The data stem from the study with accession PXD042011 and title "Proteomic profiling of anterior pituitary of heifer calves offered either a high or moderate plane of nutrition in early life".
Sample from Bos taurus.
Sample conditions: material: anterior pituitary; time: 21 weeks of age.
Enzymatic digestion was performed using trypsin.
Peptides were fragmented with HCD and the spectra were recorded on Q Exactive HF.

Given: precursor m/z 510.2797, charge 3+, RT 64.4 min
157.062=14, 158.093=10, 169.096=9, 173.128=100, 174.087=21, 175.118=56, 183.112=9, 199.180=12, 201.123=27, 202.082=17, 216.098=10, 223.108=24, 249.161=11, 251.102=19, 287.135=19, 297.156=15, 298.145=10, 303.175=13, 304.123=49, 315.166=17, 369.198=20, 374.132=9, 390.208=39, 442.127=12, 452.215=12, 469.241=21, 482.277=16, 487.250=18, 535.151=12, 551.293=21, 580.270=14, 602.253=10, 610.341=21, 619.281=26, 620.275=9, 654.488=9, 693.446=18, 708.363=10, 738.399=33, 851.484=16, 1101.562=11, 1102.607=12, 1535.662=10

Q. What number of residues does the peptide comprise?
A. Length: 12 residues.

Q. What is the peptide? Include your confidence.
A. NSLISYIQQIH[Carbamidomethyl]R - very likely, 90%

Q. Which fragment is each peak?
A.
mz,ion
158.09,y(1)-NH3+
174.09,a(2)+
175.12,y(1)+
202.08,b(2)+
297.16,b(3)-H2O+
315.17,b(3)+
369.20,y(2)+
482.28,y(3)+
551.29,y(8)++
610.34,y(4)+
738.40,y(5)+
851.48,y(6)+

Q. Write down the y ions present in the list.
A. y1, y2, y3, y4, y5, y6 and y8.

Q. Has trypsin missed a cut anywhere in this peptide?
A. It has none.

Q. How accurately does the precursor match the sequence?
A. Taking 510.2792 as the calculated m/z, the error equals +1.0 ppm.

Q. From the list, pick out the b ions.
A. b2 and b3.